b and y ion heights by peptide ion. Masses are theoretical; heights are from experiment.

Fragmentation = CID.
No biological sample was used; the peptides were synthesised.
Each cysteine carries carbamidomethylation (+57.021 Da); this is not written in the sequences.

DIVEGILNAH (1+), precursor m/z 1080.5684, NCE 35
328.187;1 "b3", 341.157;7 "y3", 454.241;20 "y4", 457.229;2 "b4", 514.251;9 "b5"
567.325;5 "y5", 624.346;26 "y6", 627.335;26 "b6", 740.419;17 "b7", 753.389;18 "y7"
852.457;16 "y8", 854.462;10 "b8", 925.499;100 "b9", 965.541;22 "y9"

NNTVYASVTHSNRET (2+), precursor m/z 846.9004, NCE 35
249.108;1 "y2", 330.141;5 "b3", 405.209;3 "y3", 429.209;6 "b4", 472.233;2 "y8^2+"
515.749;2 "y9^2+", 519.252;11 "y4", 544.262;3 "b10^2+", 551.268;3 "y10^2+", 592.273;5 "b5"
606.284;40 "y5", 632.799;19 "y11^2+", 663.310;6 "b6", 682.334;18 "y12^2+", 722.850;16 "b13^2+"
732.857;28 "y13^2+", 743.343;57 "y6", 750.342;5 "b7", 787.371;79 "b14^2+", 789.879;18 "y14^2+"
844.391;1 "y7", 849.410;1 "b8", 943.459;27 "y8", 950.458;3 "b9", 1030.491;70 "y9"
1087.517;12 "b10", 1101.528;64 "y10", 1174.549;9 "b11", 1264.592;100 "y11", 1288.592;3 "b12"
1363.660;16 "y12", 1444.693;1 "b13", 1464.708;5 "y13", 1573.735;1 "b14"

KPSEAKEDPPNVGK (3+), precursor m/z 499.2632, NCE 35
147.113;1 "y1", 152.105;1 "y3^2+", 157.097;1 "b3^2+", 204.134;1 "y2", 209.126;1 "y4^2+"
221.618;1 "b4^2+", 226.155;2 "b2", 257.653;1 "y5^2+", 303.203;1 "y3", 306.179;10 "y6^2+"
313.187;1 "b3", 321.184;1 "b6^2+", 363.693;1 "y7^2+", 385.706;3 "b7^2+", 417.246;1 "y4"
428.214;1 "y8^2+", 443.219;100 "b8^2+", 491.746;1 "b9^2+", 513.267;4 "b5", 514.298;4 "y5"
527.780;4 "y10^2+", 592.301;1 "y11^2+", 597.293;1 "b11^2+", 611.351;75 "y6", 635.817;4 "y12^2+"
641.362;4 "b6", 646.828;3 "b12^2+", 675.338;11 "b13^2+", 684.344;28 "y13^2+", 726.378;2 "y7"
770.404;1 "b7", 855.421;1 "y8", 885.431;3 "b8", 982.484;1 "b9", 983.516;1 "y9"
1054.553;1 "y10", 1079.537;1 "b10", 1183.595;1 "y11", 1270.627;1 "y12"

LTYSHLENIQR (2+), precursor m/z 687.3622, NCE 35
215.139;19 "b2", 303.178;7 "y2", 330.177;15 "y5^2+", 358.192;1 "b6^2+", 378.202;7 "b3"
416.262;5 "y3", 455.249;49 "y7^2+", 479.735;1 "b8^2+", 498.765;30 "y8^2+", 530.305;34 "y4"
536.277;2 "b9^2+", 580.296;100 "y9^2+", 602.293;24 "b5", 630.820;38 "y10^2+", 659.347;87 "y5"
715.377;43 "b6", 772.431;95 "y6", 844.420;15 "b7", 909.490;45 "y7", 996.522;33 "y8"
1071.547;17 "b9", 1159.585;15 "y9", 1199.605;12 "b10"

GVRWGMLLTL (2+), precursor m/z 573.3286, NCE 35
233.150;22 "y2", 313.198;5 "b3", 344.173;1 "b6^2+", 346.234;6 "y3", 457.257;7 "b8^2+"
459.318;8 "y4", 495.284;8 "y8^2+", 499.278;25 "b4", 507.781;100 "b9^2+", 556.299;29 "b5"
590.358;1 "y5", 647.380;2 "y6", 687.340;7 "b6", 800.424;10 "b7", 833.459;3 "y7"
913.508;34 "b8", 989.560;1 "y8", 1014.555;4 "b9"

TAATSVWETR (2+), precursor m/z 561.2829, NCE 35
173.092;12 "b2", 175.119;2 "y1", 244.129;12 "b3", 276.167;16 "y2", 345.177;15 "b4"
389.198;1 "y6^2+", 405.209;21 "y3", 432.209;7 "b5", 439.722;1 "y7^2+", 475.241;25 "y8^2+"
510.759;3 "y9^2+", 531.277;25 "b6", 591.289;100 "y4", 690.357;33 "y5", 717.357;6 "b7"
777.389;59 "y6", 846.399;7 "b8", 878.437;45 "y7", 947.447;3 "b9", 949.474;68 "y8"
1020.511;1 "y9"

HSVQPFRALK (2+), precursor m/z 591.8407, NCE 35
225.098;24 "b2", 260.197;8 "y2", 275.143;9 "b5^2+", 324.167;9 "b3", 331.234;7 "y3"
366.232;1 "y6^2+", 426.727;5 "b7^2+", 430.261;4 "y7^2+", 452.225;30 "b4", 462.246;17 "b8^2+"
487.335;9 "y4", 518.788;100 "b9^2+", 523.311;25 "y9^2+", 549.278;9 "b5", 634.404;5 "y5"
696.346;8 "b6", 731.456;65 "y6", 852.448;5 "b7", 859.515;28 "y7", 923.485;7 "b8"
958.583;42 "y8", 1036.569;14 "b9", 1045.615;17 "y9"

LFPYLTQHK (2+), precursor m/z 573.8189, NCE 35
257.143;1 "y4^2+", 261.160;5 "b2", 284.172;1 "y2", 313.685;1 "y5^2+", 358.213;1 "b3"
395.216;1 "y6^2+", 412.230;1 "y3", 443.743;100 "y7^2+", 500.766;1 "b8^2+", 513.278;3 "y4"
517.277;4 "y8^2+", 521.276;1 "b4", 626.362;3 "y5", 634.360;1 "b5", 735.408;1 "b6"
789.425;2 "y6", 863.466;1 "b7", 886.478;24 "y7", 1000.525;1 "b8", 1033.547;1 "y8"

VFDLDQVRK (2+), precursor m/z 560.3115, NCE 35
247.144;20 "b2", 265.674;2 "y4^2+", 303.214;12 "y2", 323.188;2 "y5^2+", 362.171;52 "b3"
379.730;37 "y6^2+", 402.282;14 "y3", 437.243;74 "y7^2+", 475.255;8 "b4", 487.259;3 "b8^2+"
510.777;87 "y8^2+", 530.341;79 "y4", 590.282;25 "b5", 645.368;52 "y5", 718.341;5 "b6"
758.452;52 "y6", 817.409;4 "b7", 873.479;100 "y7", 973.510;18 "b8", 1020.547;7 "y8"

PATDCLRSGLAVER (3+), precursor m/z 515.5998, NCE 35
169.097;5 "b2", 175.119;2 "y1", 202.119;1 "y3^2+", 237.637;1 "y4^2+", 270.145;2 "b3"
294.179;1 "y5^2+", 304.162;1 "y2", 366.206;1 "y7^2+", 385.172;5 "b4", 403.230;1 "y3"
407.697;1 "b7^2+", 444.257;2 "y8^2+", 451.213;1 "b8^2+", 474.267;3 "y4", 479.724;2 "b9^2+"
500.799;3 "y9^2+", 536.266;1 "b10^2+", 545.202;1 "b5", 571.785;2 "b11^2+", 580.814;17 "y10^2+"
587.351;1 "y5", 621.319;1 "b12^2+", 638.327;12 "y11^2+", 644.373;1 "y6", 658.286;2 "b6"
685.840;2 "b13^2+", 688.851;100 "y12^2+", 724.370;52 "y13^2+", 731.405;2 "y7", 814.388;1 "b7"
887.506;1 "y8", 901.420;1 "b8", 958.441;1 "b9", 1071.525;1 "b10", 1142.562;1 "b11"
1275.647;1 "y11"

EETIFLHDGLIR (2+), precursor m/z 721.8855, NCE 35
259.092;5 "b2", 288.203;10 "y2", 355.701;9 "y6^2+", 360.140;7 "b3", 401.287;3 "y3"
412.243;1 "y7^2+", 458.309;44 "y4", 473.224;10 "b4", 485.777;14 "y8^2+", 493.235;1 "b8^2+"
542.319;19 "y9^2+", 573.336;50 "y5", 578.288;1 "b10^2+", 592.843;42 "y10^2+", 620.293;7 "b5"
657.364;20 "y11^2+", 710.394;91 "y6", 733.377;1 "b6", 823.478;63 "y7", 870.436;12 "b7"
970.547;100 "y8", 985.463;21 "b8", 1042.484;3 "b9", 1083.631;9 "y9", 1155.568;6 "b10"
1184.679;11 "y10", 1268.652;13 "b11", 1313.721;4 "y11"

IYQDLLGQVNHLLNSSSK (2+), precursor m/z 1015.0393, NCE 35
321.177;1 "y3", 405.213;2 "b3", 408.209;8 "y4", 500.265;4 "y9^2+", 520.240;7 "b4"
549.799;7 "y10^2+", 633.324;19 "b5", 635.336;16 "y6", 641.333;1 "b11^2+", 697.875;1 "b12^2+"
746.408;17 "b6", 748.420;5 "y7", 755.423;17 "y14^2+", 811.438;42 "b14^2+", 876.966;8 "y16^2+"
885.479;14 "y8", 898.471;5 "b16^2+", 931.488;9 "b8", 958.497;13 "y17^2+", 999.522;69 "y9"
1030.557;12 "b9", 1098.590;19 "y10", 1144.600;4 "b10", 1281.659;9 "b11", 1283.670;100 "y12"
1394.743;16 "b12", 1396.754;16 "y13", 1509.838;8 "y14", 1621.870;16 "b14", 1624.865;3 "y15"
1795.934;3 "b16"